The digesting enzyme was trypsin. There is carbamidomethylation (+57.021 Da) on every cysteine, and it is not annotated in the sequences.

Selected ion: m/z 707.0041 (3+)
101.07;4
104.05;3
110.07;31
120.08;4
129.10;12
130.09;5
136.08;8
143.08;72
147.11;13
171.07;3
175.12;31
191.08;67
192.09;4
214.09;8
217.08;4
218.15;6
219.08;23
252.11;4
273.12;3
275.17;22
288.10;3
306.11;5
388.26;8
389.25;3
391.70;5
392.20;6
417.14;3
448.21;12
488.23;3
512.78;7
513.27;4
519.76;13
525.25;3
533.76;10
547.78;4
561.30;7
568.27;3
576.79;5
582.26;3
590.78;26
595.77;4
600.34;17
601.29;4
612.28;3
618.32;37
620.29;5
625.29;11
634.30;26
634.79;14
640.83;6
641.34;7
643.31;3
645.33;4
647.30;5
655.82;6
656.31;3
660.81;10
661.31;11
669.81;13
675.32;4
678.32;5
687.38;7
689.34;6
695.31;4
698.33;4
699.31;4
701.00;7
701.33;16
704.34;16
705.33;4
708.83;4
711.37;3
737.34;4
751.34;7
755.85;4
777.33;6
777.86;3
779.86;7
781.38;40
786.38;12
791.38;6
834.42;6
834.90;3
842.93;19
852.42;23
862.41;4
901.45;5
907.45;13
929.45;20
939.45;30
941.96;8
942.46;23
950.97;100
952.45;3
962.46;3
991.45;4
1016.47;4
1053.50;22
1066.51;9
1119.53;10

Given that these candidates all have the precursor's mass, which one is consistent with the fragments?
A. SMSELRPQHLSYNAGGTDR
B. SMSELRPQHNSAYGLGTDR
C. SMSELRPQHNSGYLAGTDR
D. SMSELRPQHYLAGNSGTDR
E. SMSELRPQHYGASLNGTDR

SMSELRPQHNSAYGLGTDR, option B.

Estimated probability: 0.99
Identified fragments:
* 175.12 = y1
* 448.21 = y4
* 561.30 = y5
* 618.32 = y6
* 781.38 = y7
* 852.42 = y8
* 939.45 = y9
* 1053.50 = y10
* 786.38 = y14^2+
* 842.93 = y15^2+
* 907.45 = y16^2+
* 950.97 = y17^2+
* 219.08 = b2
* 306.11 = b3
* 704.34 = b6
* 929.45 = b8
* 1066.51 = b9
* 533.76 = b9^2+
* 590.78 = b10^2+
* 634.30 = b11^2+
* 669.81 = b12^2+
* 751.34 = b13^2+
* 779.86 = b14^2+
* 273.12 = y2-17
* 834.42 = y8-18
* 941.96 = y17-18^2+
* 942.46 = y17-17^2+
* 288.10 = b3-18
* 525.25 = b9-17^2+
* 582.26 = b10-17^2+
* 625.29 = b11-18^2+
* 660.81 = b12-18^2+
* 661.31 = b12-17^2+
* 191.08 = a2
* 901.45 = a8
* 701.00 = parent-18^3+
* 701.33 = parent-17^3+
* 101.07 = immonium Q
* 104.05 = immonium M
* 110.07 = immonium H
* 136.08 = immonium Y
* 192.09 = a2 isotope